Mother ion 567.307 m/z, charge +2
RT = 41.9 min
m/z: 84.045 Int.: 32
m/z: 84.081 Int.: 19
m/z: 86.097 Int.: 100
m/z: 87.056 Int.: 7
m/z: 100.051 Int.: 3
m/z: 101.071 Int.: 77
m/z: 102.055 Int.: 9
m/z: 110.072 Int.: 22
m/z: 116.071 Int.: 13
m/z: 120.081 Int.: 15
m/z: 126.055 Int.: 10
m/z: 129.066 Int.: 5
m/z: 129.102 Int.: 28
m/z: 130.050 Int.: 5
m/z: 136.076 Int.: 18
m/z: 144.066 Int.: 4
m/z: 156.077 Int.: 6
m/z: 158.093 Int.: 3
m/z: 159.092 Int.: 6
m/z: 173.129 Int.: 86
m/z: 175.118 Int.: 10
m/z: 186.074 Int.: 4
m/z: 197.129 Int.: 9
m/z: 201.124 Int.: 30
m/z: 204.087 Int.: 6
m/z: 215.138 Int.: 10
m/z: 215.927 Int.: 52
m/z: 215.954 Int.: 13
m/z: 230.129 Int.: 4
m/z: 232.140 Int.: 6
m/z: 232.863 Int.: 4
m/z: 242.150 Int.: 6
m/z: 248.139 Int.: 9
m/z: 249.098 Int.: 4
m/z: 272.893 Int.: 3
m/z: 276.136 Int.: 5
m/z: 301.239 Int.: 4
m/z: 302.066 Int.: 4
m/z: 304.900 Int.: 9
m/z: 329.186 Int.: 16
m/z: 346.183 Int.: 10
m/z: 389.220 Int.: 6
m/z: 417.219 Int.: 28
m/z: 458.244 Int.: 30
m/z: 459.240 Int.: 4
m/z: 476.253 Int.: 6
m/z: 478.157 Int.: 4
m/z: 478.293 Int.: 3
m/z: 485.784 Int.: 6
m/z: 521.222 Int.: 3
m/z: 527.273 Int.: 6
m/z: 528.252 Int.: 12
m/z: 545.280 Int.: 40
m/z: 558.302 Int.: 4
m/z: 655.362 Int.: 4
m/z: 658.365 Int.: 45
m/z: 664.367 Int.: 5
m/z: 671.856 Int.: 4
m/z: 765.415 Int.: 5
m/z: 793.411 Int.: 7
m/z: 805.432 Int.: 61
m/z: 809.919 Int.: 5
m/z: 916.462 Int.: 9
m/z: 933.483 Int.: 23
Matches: {"SLQFLQANGR": "99%"}
PTMs: none | Share of listed intensity explained: 67% | Protein match: Uncharacterized protein (HERILL_LOCUS122, A0A7R8YLT3) | Protein positions: 159-168 | Stretches of unproven order: S1-L2
Fragment ions: {"L/I immonium": 86.097, "a(2)": 173.129, "Q immonium": 101.071, "y(7)": 805.432, "y(6)": 658.365, "y(5)": 545.280, "Q-NH3 immonium": 84.045, "b(4)-H2O": 458.244, "b(2)": 201.124, "y(4)": 417.219, "y(8)": 933.483, "b(3)": 329.186, "F immonium": 120.081, "y(5)-NH3": 528.252, "y(3)": 346.183, "y(1)": 175.118, "y(8)-NH3": 916.462, "int. QF-CO": 248.139, "N immonium": 87.056, "int. LQ": 242.150, "int. LQF": 389.220, "y(2)": 232.140, "b(4)": 476.253, "int. QF": 276.136, "p-H2O 2+": 558.302, "y(1)-NH3": 158.093}

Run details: Organism(s): Hermetia illucens. Recorded for this sample: material: whole larvae; time: fifth-instar larvae, 24 h after challenge; treatment: untreated control; extract: 8 M urea lysate, ultrafiltration filtrate (peptides). Was there a digestion step? No, the peptides were measured without protease treatment. Instrument used: Q Exactive HF-X. Fragmentation used: HCD.